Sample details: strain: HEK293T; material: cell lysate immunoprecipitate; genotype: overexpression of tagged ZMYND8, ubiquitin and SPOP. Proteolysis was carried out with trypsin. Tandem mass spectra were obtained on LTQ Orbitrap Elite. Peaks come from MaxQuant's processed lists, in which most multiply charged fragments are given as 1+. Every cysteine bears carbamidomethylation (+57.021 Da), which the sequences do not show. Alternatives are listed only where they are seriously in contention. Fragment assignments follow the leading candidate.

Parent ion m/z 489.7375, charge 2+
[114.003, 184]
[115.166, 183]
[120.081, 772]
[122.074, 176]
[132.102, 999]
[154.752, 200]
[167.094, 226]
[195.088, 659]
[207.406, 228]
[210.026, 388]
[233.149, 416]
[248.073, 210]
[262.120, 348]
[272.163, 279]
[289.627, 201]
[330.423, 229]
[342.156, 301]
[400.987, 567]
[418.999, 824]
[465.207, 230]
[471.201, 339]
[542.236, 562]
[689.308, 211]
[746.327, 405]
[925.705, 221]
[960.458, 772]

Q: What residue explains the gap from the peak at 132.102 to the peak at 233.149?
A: The difference is 101.047, which corresponds to threonine (T), residue mass 101.048.

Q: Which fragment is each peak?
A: 132.102 is y1 +L; 233.149 is y2 +T; 195.088 is b2 +GH; 342.156 is b3 +F; 471.201 is b4 +E; 542.236 is b5 +A; 689.308 is b6 +F; 746.327 is b7 +G; 272.163 is y3-H2O; 167.094 is a2; 120.081 is immonium F

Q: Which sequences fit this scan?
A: GHFEAFGTL
P(correct): 0.99
Close rivals: none close